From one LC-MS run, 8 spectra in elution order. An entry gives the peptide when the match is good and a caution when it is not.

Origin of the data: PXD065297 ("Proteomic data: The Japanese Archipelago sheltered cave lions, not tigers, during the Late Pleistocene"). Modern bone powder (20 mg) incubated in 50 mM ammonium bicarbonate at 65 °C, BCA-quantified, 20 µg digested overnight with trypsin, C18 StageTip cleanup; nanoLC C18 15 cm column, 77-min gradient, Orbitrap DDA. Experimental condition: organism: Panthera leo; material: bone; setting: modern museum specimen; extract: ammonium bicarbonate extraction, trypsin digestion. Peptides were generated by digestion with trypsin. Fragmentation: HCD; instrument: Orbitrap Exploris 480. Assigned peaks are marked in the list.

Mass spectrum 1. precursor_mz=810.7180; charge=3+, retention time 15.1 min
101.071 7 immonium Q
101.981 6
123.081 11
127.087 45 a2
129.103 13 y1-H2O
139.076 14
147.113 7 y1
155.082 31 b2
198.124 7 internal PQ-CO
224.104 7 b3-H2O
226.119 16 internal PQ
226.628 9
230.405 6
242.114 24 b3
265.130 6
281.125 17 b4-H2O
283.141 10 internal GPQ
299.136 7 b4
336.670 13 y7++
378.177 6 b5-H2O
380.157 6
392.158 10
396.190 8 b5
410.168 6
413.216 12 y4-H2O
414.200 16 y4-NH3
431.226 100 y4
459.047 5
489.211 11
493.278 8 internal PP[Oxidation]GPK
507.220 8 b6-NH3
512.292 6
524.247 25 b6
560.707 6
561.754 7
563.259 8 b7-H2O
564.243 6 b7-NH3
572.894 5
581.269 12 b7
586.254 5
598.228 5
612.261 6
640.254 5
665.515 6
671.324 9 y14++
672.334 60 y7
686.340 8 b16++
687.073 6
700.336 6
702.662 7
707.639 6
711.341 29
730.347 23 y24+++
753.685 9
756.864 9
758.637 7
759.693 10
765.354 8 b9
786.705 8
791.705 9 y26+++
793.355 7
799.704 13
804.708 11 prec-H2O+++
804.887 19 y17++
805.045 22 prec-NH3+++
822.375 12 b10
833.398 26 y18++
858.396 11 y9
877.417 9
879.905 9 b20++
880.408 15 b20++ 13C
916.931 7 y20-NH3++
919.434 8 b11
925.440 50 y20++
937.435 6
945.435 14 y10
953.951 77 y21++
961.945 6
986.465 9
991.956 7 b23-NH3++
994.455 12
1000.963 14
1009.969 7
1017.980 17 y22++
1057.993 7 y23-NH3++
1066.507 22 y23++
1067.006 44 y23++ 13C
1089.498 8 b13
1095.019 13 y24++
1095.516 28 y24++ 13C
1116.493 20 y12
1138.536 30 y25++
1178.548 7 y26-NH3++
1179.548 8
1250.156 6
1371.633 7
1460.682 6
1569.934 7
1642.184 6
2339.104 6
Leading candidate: GPSGPQGPSGPP[Oxidation]GPKGNSGEP[Oxidation]GAP[Oxidation]GNK (more likely than not, 70%)

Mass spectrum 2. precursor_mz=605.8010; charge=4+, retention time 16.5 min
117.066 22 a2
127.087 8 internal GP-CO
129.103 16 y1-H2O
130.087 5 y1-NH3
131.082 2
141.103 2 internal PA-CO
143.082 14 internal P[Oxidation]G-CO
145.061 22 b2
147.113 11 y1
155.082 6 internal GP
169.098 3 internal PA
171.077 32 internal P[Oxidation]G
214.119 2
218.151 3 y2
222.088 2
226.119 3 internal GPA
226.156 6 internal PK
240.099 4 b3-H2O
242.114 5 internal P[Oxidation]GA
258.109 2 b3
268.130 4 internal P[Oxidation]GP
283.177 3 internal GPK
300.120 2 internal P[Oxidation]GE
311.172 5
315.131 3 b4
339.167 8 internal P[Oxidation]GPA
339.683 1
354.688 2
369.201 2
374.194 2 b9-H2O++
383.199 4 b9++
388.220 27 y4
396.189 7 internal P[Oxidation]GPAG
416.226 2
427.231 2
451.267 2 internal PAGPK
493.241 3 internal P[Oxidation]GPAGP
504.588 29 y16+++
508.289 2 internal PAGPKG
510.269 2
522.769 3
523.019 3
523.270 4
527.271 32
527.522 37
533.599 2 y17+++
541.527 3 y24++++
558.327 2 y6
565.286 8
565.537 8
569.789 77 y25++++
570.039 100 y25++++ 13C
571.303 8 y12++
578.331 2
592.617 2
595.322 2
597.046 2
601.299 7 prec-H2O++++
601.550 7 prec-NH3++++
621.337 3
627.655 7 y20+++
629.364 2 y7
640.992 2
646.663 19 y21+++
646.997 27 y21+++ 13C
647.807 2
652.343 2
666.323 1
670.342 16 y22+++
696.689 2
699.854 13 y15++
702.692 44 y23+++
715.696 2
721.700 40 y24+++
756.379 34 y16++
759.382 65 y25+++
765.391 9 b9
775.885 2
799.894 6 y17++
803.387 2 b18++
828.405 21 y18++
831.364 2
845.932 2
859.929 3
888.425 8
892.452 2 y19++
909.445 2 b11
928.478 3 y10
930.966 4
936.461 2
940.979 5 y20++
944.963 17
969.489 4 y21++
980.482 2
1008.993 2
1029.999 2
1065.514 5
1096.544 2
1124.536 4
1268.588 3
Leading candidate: GSP[Oxidation]GPAGPKGSP[Oxidation]GEAGRP[Oxidation]GEAGLP[Oxidation]GAK (more likely than not, 75%)

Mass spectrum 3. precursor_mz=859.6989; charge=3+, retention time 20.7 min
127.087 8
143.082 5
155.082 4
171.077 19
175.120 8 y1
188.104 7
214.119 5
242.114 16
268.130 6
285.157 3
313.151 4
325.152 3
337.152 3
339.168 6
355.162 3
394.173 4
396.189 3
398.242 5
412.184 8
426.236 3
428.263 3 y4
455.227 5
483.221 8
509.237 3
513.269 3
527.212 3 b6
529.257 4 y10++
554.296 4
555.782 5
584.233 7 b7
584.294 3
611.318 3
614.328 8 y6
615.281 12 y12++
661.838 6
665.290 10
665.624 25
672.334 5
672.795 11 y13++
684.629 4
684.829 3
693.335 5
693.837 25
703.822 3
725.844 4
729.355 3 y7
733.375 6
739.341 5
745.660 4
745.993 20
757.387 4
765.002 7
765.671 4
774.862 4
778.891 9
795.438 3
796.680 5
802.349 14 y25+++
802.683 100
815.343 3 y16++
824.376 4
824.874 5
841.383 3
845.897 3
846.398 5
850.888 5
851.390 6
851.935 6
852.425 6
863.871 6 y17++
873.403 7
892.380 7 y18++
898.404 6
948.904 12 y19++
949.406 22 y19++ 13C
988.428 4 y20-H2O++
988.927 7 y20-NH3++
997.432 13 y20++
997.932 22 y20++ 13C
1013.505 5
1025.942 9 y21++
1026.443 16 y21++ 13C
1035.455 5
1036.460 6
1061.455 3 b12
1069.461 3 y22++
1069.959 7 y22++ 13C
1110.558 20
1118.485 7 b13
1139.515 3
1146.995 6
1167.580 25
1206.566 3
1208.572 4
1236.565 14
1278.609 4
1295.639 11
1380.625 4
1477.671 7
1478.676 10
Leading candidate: GDP[Oxidation]GPSGPP[Oxidation]GPP[Oxidation]GDDGDRGDDGEVGPR (more likely than not, 65%)

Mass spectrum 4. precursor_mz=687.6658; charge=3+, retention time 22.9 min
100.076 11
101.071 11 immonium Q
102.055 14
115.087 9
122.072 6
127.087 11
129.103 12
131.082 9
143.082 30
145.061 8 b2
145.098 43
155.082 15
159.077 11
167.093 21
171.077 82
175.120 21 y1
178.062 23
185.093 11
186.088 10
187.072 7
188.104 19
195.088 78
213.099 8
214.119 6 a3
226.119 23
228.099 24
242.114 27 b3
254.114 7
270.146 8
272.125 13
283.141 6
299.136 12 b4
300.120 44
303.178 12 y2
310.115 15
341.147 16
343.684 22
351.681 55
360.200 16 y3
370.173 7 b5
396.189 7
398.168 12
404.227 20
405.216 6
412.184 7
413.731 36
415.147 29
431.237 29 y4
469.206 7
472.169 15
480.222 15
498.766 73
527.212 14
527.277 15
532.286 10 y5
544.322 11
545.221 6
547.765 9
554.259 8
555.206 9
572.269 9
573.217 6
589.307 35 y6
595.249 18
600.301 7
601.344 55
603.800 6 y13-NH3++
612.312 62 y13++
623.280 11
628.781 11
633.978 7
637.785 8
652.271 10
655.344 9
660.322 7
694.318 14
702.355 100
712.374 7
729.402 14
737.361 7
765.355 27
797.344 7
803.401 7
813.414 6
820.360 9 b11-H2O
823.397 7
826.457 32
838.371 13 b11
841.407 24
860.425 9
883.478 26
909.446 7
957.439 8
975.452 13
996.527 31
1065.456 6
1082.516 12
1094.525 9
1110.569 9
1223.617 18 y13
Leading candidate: GSPGADGPAGAPGTPGPQGTAGQR (about even, 40%)

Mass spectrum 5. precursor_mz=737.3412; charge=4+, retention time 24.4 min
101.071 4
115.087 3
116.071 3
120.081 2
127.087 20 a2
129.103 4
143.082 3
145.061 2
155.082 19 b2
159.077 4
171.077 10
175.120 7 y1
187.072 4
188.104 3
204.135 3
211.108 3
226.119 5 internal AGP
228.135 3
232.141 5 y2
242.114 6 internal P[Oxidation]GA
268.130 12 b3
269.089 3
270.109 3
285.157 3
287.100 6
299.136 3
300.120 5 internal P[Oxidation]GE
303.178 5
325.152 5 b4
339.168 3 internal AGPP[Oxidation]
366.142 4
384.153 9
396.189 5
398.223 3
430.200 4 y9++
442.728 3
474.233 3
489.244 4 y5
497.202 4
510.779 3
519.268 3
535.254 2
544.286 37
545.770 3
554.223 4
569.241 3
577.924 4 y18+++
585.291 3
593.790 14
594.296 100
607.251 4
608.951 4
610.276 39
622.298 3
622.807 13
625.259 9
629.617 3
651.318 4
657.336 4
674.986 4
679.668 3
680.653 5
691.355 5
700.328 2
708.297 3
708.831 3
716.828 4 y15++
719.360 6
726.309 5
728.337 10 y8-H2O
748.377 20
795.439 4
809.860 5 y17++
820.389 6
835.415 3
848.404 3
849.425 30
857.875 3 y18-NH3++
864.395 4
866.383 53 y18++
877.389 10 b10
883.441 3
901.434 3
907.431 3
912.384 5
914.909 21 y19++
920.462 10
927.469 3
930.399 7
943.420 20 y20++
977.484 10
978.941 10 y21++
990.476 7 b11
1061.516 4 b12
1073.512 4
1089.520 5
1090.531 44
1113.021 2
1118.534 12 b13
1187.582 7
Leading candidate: GPP[Oxidation]GPMGPP[Oxidation]GLAGPP[Oxidation]GESGREGSP[Oxidation]GAEGSP[Oxidation]GR (less likely, 25%); GPP[Oxidation]GPM[Oxidation]GPPGLAGPP[Oxidation]GESGREGSP[Oxidation]GAEGSP[Oxidation]GR (less likely, 5%)
The fragments leave the site open.

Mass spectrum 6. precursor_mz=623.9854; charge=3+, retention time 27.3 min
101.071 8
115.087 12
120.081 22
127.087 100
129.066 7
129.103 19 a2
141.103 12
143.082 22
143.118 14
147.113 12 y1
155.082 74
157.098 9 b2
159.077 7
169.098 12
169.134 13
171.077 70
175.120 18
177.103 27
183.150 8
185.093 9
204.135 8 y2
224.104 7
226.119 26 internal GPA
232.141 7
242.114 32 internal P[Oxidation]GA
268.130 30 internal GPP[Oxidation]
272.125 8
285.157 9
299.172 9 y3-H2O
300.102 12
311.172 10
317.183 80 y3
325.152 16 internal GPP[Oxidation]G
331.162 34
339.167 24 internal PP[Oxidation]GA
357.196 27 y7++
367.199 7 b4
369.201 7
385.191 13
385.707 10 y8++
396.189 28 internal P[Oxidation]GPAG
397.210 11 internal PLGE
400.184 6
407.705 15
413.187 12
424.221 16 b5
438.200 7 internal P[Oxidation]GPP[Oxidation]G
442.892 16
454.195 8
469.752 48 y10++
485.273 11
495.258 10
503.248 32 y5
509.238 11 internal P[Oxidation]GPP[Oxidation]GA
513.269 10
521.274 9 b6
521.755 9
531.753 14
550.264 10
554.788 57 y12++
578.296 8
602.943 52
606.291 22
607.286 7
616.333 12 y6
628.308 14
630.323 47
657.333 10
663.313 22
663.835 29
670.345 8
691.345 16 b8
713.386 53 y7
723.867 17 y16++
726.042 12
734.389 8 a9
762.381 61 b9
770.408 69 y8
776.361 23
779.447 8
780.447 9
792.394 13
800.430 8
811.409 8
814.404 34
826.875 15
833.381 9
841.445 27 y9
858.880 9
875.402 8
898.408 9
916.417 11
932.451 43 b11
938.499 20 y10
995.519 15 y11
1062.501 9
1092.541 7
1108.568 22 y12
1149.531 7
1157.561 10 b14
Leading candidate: VGPP[Oxidation]GPP[Oxidation]GAP[Oxidation]GPAGPLGEP[Oxidation]GK (more likely than not, 70%)

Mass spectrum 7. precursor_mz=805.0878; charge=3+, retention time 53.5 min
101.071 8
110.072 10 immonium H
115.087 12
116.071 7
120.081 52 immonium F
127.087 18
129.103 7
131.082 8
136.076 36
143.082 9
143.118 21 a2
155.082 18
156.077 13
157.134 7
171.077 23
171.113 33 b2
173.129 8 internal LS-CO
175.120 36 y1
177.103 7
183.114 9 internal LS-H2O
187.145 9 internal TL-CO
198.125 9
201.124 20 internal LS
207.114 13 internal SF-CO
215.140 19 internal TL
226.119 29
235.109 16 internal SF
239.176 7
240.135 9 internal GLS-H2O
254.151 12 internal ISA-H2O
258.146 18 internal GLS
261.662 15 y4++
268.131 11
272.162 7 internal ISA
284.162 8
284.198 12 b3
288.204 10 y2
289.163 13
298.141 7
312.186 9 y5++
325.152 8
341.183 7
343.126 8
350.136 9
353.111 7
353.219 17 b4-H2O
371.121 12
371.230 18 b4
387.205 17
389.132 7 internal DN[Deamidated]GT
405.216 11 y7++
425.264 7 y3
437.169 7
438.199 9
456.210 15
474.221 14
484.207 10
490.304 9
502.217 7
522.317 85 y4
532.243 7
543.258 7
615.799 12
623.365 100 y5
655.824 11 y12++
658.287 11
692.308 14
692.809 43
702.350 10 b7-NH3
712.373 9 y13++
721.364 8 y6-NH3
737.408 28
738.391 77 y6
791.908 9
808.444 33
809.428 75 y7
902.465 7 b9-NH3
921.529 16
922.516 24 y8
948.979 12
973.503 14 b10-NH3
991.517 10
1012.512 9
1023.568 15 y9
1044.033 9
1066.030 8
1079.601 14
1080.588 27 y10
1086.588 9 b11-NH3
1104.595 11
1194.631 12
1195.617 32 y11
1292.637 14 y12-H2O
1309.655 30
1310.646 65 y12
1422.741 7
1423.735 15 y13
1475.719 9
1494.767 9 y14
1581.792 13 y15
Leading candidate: LGLSFNSISAIDN[Deamidated]GTLAN[Deamidated]TPHLR (highly likely, 95%)

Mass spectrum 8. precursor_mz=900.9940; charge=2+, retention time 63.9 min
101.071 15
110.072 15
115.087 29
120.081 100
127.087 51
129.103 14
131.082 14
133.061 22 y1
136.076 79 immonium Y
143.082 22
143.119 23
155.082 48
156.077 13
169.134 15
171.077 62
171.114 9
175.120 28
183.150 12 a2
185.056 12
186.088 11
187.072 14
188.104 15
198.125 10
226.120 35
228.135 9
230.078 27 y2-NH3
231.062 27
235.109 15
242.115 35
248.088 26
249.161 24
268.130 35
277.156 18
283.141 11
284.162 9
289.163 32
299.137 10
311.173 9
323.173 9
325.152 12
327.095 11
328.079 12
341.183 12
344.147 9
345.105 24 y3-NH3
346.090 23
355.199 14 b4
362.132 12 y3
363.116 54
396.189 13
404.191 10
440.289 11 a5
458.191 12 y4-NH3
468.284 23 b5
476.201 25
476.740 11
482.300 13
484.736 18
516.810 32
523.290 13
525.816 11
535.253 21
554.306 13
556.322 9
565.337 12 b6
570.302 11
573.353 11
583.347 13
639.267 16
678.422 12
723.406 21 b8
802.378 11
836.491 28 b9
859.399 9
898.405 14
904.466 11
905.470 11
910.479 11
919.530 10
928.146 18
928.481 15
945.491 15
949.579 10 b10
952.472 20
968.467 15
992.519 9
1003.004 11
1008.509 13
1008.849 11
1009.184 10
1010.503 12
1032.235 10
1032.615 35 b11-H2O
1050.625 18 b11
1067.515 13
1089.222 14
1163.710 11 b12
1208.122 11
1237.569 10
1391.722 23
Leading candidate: LPSGLPASLLTLYLDNN (highly likely, 90%); LPSGLPASLLTLYLNDN (less likely, 5%)
The peaks leave doubt about the order of one residue pair.
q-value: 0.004